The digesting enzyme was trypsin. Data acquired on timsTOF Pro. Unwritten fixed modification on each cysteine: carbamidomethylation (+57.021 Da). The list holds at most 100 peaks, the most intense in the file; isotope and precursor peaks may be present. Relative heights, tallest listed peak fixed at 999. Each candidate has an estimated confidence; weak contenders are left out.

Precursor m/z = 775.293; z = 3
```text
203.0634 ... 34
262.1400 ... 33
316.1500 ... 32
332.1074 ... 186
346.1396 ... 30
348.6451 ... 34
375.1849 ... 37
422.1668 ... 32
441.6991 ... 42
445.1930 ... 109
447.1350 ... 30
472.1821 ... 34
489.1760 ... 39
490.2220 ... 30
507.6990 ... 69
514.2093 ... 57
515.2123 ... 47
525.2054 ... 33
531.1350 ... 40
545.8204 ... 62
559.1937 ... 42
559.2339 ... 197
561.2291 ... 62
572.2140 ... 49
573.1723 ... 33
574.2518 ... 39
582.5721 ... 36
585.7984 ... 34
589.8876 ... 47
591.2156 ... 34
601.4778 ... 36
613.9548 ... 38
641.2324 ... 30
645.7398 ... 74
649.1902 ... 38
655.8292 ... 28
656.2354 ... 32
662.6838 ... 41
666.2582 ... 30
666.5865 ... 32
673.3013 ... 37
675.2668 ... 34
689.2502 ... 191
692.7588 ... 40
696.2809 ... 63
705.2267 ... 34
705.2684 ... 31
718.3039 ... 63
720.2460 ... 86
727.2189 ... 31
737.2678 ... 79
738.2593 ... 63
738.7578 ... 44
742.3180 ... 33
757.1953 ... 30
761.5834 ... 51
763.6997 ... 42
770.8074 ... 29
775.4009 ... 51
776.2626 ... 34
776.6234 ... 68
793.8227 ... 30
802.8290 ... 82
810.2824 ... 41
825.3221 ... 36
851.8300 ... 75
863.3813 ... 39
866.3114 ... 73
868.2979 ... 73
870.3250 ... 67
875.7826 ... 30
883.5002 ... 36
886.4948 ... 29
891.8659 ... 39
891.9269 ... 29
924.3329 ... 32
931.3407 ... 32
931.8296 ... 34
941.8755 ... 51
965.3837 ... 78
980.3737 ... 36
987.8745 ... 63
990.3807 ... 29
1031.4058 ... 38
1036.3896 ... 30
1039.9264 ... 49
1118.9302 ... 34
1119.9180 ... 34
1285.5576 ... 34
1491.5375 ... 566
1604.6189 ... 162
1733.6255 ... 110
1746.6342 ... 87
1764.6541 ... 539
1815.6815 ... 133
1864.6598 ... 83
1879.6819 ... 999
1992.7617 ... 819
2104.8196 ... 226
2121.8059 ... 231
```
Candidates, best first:
1. SDELDCLNSM[Oxidation]EGCTHHCDK | secure
Elemental formula: C88H138N28O38S4 | Matched intensity: 64% | Bonds covered: 15 of 18 | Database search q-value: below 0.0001
Annotated peaks: 262.1400 is y2, 422.1668 is y3, 559.2339 is y4, 696.2809 is y5, 348.6451 is y5++, 507.6990 is y8++, 572.2140 is y9++, 645.7398 is y10++, 689.2502 is y11++, 1491.5375 is y12, 1604.6189 is y13, 802.8290 is y13++, 1764.6541 is y14, 1879.6819 is y15, 1992.7617 is y16, 2121.8059 is y17, 1118.9302 is y18++, 203.0634 is b2, 332.1074 is b3, 445.1930 is b4, 720.2460 is b6, 737.2678 is y12-H2O++, 793.8227 is y13-H2O++, 1746.6342 is y14-H2O, 1815.6815 is y15-CH4SO, 931.3407 is y15-H2O++, 931.8296 is y15-NH3++, 987.8745 is y16-H2O++, 2104.8196 is y17-NH3